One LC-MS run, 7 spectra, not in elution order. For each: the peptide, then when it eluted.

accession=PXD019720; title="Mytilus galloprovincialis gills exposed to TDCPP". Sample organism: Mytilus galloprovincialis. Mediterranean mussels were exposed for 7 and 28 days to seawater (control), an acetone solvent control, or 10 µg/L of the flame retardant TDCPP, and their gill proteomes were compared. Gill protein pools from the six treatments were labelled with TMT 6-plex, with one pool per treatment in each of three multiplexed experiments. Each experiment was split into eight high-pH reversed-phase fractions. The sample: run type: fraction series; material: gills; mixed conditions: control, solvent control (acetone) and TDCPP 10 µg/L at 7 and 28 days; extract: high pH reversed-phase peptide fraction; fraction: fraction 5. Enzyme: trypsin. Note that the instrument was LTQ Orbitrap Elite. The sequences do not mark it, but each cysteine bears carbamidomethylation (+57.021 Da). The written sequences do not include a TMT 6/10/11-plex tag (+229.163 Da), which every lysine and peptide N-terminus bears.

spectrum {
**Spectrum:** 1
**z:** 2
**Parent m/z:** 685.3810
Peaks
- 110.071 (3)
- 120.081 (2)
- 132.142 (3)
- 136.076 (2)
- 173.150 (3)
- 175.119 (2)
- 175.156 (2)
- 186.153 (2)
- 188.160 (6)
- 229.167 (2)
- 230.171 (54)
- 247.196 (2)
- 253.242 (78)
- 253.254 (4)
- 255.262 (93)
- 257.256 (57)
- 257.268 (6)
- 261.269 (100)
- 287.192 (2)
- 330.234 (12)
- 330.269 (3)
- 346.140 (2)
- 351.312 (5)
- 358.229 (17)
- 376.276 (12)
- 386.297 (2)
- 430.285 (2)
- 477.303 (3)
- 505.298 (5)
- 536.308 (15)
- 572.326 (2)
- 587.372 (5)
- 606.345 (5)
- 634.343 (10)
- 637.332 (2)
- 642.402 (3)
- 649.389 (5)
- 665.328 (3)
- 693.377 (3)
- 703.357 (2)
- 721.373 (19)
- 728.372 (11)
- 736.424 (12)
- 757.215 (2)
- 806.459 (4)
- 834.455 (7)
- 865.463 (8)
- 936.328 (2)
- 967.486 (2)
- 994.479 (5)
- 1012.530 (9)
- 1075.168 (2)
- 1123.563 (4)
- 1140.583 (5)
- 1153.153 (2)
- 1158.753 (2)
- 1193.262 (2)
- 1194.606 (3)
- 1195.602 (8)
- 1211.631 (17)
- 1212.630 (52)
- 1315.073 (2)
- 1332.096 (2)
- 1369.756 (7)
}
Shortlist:
  QFESICK | 99%
Peak assignments:
y1: 376.276
y2: 536.308
y3: 649.389
y4: 736.424
y5: 865.463
y6: 1012.530
b1: 358.229
b2: 505.298
b3: 634.343
b4: 721.373
b5: 834.455
b6: 994.479
b4-H2O: 703.357
a1: 330.234
a2: 477.303
a3: 606.345
a4: 693.377
a5: 806.459
prec: 1369.756
immonium F: 120.081
tag ion: 230.171
tR = 95.8 min

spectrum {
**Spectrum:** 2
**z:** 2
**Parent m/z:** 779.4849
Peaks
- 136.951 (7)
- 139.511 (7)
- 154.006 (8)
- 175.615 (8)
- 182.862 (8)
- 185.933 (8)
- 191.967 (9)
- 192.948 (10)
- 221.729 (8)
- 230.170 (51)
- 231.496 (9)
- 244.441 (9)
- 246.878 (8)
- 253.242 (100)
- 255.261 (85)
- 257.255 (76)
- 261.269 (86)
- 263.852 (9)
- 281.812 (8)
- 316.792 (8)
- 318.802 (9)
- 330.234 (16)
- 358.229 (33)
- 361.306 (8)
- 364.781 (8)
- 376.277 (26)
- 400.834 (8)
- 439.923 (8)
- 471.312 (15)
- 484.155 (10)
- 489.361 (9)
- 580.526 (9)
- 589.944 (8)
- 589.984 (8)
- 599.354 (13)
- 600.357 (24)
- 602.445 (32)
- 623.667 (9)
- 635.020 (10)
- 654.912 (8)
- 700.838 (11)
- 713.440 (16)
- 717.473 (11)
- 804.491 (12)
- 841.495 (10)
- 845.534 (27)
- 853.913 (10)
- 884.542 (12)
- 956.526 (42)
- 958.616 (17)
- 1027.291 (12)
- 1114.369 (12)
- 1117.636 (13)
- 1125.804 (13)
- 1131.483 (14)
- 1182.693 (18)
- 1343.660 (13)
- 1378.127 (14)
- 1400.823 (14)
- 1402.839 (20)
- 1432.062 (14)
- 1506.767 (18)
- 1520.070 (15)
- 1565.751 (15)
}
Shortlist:
  QLELQDLLK | 99%
Peak assignments:
y1: 376.277
y2: 489.361
y3: 602.445
y4: 717.473
y5: 845.534
y6: 958.616
b1: 358.229
b2: 471.312
b3: 600.357
b4: 713.440
b5: 841.495
b6: 956.526
b8: 1182.693
a1: 330.234
tag ion: 230.170
tR = 169.8 min

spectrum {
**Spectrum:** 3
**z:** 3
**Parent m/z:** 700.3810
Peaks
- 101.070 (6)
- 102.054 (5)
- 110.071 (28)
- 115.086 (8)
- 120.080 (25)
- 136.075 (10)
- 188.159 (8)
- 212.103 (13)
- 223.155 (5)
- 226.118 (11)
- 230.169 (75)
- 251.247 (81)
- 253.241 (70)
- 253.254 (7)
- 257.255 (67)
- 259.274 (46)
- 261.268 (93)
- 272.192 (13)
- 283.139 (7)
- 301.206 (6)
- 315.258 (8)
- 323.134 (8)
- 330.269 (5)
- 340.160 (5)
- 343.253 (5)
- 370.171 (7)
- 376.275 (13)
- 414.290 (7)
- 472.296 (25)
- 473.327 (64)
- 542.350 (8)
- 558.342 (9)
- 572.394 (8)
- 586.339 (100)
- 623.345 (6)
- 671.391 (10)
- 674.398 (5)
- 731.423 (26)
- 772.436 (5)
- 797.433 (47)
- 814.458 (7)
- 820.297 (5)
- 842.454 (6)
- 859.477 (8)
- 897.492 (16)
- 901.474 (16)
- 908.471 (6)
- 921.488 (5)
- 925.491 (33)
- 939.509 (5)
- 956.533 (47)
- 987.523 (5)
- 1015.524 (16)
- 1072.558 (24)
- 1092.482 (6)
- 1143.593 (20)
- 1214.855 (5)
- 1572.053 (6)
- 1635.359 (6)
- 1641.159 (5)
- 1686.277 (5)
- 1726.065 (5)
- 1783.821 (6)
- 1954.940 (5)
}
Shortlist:
  IENPNQFAPQGSNPK | 99%
Peak assignments:
y1: 376.275
y2: 473.327
y4: 674.398
y5: 731.423
y6: 859.477
y7: 956.533
b1: 343.253
b2: 472.296
b3: 586.339
b5: 797.433
b6: 925.491
b7: 1072.558
b8: 1143.593
y6-NH3: 842.454
y7-NH3: 939.509
b6-NH3: 908.471
a1: 315.258
a3: 558.342
a6: 897.492
internal PQG: 283.139
internal PNQ: 340.160
internal PQGS: 370.171
immonium Q: 101.070
immonium E: 102.054
immonium F: 120.080
tag ion: 230.169
tR = 106.3 min

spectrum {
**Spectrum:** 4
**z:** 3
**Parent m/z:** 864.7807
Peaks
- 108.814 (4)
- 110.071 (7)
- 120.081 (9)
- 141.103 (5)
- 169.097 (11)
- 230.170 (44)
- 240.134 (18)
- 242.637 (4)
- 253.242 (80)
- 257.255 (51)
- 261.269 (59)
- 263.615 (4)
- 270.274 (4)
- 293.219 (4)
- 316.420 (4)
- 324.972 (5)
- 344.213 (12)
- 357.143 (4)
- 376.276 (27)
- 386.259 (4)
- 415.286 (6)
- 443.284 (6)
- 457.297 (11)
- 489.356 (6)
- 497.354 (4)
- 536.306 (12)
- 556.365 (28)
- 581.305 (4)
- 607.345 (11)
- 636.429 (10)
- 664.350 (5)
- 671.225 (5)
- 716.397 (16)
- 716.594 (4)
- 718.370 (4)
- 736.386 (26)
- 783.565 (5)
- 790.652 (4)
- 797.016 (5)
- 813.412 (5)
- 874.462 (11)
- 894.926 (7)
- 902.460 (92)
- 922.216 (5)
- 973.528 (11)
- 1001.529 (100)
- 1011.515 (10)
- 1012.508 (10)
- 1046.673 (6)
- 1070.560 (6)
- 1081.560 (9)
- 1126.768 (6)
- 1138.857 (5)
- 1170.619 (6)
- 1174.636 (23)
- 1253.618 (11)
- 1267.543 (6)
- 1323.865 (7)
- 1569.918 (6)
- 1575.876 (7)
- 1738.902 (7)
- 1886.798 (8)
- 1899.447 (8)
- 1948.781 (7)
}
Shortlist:
  NLVCGEVPAAVNQFQEACK | 99%
Peak assignments:
y1: 376.276
y2: 536.306
y3: 607.345
y4: 736.386
y6: 1011.515
y8: 1253.618
b1: 344.213
b2: 457.297
b3: 556.365
b4: 716.397
b6: 902.460
b7: 1001.529
y4-H2O: 718.370
b8-NH3: 1081.560
a6: 874.462
a7: 973.528
internal PA-CO: 141.103
internal PA: 169.097
internal PAA: 240.134
internal PAAVNQ: 581.305
immonium F: 120.081
tag ion: 230.170
tR = 150.2 min

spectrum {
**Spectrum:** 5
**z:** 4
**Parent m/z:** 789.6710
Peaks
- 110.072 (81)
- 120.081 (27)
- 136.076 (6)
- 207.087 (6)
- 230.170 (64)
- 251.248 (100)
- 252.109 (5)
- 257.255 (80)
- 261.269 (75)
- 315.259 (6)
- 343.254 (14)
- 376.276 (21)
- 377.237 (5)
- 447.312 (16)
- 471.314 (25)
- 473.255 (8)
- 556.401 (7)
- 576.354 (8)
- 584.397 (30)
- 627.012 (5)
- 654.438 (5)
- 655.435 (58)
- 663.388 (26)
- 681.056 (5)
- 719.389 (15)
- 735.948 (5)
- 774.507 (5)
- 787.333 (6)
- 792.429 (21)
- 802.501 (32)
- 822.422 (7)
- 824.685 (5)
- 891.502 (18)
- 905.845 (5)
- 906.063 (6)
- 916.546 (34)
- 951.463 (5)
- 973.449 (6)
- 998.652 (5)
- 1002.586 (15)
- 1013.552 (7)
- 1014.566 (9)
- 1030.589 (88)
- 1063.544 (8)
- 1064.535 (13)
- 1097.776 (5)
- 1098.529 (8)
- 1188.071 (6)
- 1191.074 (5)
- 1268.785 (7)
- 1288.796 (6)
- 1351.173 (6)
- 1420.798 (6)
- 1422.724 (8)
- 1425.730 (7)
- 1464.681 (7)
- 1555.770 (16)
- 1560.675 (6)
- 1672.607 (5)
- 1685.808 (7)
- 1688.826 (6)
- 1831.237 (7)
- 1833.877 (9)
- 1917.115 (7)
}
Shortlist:
  LQLAFNNHFEYEKGDVESEAK | 99%
Peak assignments:
y1: 376.276
y2: 447.312
y3: 576.354
y4: 663.388
y5: 792.429
y6: 891.502
y8: 1063.544
y9: 1420.798
b1: 343.254
b2: 471.314
b3: 584.397
b4: 655.435
b5: 802.501
b6: 916.546
b7: 1030.589
b7-NH3: 1013.552
a1: 315.259
a3: 556.401
a5: 774.507
internal NH: 252.109
immonium H: 110.072
immonium F: 120.081
immonium Y: 136.076
tag ion: 230.170
tR = 137.3 min

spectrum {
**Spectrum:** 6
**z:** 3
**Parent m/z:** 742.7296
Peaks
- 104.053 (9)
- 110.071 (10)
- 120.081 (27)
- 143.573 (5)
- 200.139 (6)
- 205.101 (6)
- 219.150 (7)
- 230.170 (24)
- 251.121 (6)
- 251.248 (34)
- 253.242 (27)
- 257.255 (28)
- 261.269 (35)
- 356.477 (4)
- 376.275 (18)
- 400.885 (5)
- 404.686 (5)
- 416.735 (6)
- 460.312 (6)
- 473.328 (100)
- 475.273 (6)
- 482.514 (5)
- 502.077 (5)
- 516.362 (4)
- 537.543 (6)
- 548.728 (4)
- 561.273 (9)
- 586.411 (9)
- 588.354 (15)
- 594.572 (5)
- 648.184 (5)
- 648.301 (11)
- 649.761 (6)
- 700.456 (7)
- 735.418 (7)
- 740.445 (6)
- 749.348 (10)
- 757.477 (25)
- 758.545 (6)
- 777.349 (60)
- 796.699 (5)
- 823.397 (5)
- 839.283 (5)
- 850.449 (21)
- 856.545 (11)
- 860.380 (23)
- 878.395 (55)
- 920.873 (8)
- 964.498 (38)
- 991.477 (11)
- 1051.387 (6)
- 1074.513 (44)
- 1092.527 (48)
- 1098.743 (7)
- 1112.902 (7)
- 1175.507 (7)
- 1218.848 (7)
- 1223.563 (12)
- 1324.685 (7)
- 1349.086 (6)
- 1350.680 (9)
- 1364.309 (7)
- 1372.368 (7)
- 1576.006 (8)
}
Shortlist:
  TDDSETITMFVGNLPK | 99%
Peak assignments:
y1: 376.275
y2: 473.328
y3: 586.411
y4: 700.456
y5: 757.477
y6: 856.545
b3: 561.273
b4: 648.301
b5: 777.349
b6: 878.395
b7: 991.477
b8: 1092.527
b9: 1223.563
y5-NH3: 740.445
b6-H2O: 860.380
b8-H2O: 1074.513
a5: 749.348
immonium M: 104.053
immonium F: 120.081
tag ion: 230.170
tR = 185.6 min

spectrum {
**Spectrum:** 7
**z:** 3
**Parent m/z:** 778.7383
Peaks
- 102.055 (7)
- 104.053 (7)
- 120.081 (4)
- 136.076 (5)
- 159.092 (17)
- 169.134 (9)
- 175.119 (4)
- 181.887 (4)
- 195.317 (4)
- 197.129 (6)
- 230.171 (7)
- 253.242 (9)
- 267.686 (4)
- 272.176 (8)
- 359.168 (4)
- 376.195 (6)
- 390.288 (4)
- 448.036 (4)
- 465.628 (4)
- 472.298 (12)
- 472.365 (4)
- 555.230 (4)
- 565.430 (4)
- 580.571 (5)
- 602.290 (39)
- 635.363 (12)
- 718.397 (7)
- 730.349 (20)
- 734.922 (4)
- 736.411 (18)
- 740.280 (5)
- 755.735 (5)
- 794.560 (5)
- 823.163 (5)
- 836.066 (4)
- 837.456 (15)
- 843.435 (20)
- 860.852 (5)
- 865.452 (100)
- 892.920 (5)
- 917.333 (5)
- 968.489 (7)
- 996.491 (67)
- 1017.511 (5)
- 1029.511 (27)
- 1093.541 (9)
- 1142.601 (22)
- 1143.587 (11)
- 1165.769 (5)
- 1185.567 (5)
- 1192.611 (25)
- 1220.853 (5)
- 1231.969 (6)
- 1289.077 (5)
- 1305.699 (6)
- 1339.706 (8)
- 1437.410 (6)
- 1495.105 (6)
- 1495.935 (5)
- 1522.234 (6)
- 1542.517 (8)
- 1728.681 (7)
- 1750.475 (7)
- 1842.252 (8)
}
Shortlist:
  ELYTEMPVLWLQPESNR | 99%
Peak assignments:
y1: 175.119
y3: 376.195
y5: 602.290
y6: 730.349
y7: 843.435
y8: 1029.511
y9: 1142.601
b2: 472.298
b3: 635.363
b4: 736.411
b5: 865.452
b6: 996.491
b7: 1093.541
b8: 1192.611
b9: 1305.699
y3-NH3: 359.168
b4-H2O: 718.397
a5: 837.456
internal PV-CO: 169.134
internal PV: 197.129
immonium E: 102.055
immonium M: 104.053
immonium Y: 136.076
immonium W: 159.092
tag ion: 230.171
tR = 206.0 min